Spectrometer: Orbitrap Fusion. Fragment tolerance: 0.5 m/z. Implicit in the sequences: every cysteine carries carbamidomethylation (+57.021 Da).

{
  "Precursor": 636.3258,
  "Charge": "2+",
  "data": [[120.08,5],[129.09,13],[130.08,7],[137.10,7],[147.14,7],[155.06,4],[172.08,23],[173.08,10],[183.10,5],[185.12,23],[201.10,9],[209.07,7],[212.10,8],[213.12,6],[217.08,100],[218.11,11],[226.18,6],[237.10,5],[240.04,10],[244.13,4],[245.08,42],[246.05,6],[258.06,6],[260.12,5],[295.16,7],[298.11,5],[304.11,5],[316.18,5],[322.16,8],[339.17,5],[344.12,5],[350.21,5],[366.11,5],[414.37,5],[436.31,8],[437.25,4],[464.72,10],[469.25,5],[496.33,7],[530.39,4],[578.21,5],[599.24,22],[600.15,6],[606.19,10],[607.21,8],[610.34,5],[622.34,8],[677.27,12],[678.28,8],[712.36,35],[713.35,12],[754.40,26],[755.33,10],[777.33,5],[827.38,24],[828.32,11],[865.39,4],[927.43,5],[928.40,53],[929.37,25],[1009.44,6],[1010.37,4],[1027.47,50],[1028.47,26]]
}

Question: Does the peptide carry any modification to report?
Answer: Yes. Modification(s): a heavy SILAC label on R10.

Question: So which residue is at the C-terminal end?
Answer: Arginine (R)

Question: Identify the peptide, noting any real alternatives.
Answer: MIVTDIYNHR[+10.0083]
ID confidence: 99%

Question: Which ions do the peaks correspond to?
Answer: {"185.12": "y_1", "322.16": "y_2", "436.31": "y_3", "599.24": "y_4", "712.36": "y_5", "827.38": "y_6", "928.40": "y_7", "464.72": "y_7^2", "1027.47": "y_8", "245.08": "b_2", "344.12": "b_3", "304.11": "y_2-H2O", "1009.44": "y_8-H2O", "217.08": "a_2", "316.18": "a_3", "600.15": "y_4 isotope", "713.35": "y_5 isotope", "828.32": "y_6 isotope", "929.37": "y_7 isotope", "1028.47": "y_8 isotope"}

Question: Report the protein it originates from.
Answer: Ubiquitin carboxyl-terminal hydrolase 15 (USP15, Q9Y4E8), residues 520 to 529.